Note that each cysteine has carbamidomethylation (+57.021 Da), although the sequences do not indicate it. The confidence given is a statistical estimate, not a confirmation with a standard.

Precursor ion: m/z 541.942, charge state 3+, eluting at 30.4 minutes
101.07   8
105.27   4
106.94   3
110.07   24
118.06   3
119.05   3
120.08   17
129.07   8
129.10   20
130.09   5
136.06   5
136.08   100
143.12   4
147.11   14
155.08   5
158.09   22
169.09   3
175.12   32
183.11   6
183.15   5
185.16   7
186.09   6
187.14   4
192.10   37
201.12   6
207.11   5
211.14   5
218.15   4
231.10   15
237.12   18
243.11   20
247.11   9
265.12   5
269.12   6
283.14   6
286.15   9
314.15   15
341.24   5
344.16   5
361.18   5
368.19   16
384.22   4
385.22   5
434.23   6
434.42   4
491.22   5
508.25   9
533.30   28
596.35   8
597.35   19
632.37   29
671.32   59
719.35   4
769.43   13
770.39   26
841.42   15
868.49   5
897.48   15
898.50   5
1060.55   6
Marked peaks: 175.12 = y1+ | 434.23 = y4+ | 533.30 = y5+ | 632.37 = y6+ | 769.43 = y7+ | 385.22 = y7++ | 897.48 = y9+ | 1060.55 = y10+ | 265.12 = b2+ | 158.09 = y1-NH3+ | 247.11 = b2-H2O+ | 237.12 = a2+ | 101.07 = internal GA-CO | 129.07 = internal GA | 231.10 = internal TE | 110.07 = imm. H | 136.08 = imm. Y
Plausible peptides:
1) YTEVAYGAHVVSTAR 99%
Calculated mass: 1622.8053 Da | Explained intensity: 45% | Bonds covered: 8 of 14 | Source protein: Uncharacterized protein (PTTT1_LOCUS47041, A0A8J9SHR0) | Protein's organism: Phaeodactylum tricornutum

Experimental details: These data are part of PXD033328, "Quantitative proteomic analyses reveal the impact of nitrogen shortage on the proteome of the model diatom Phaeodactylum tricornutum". Material from Phaeodactylum tricornutum was analysed. The sample: strain: Pt1 CCMP2561; material: cells; time: 7 days. The peptides result from digestion with trypsin. Which instrument and fragmentation? Q Exactive HF and HCD.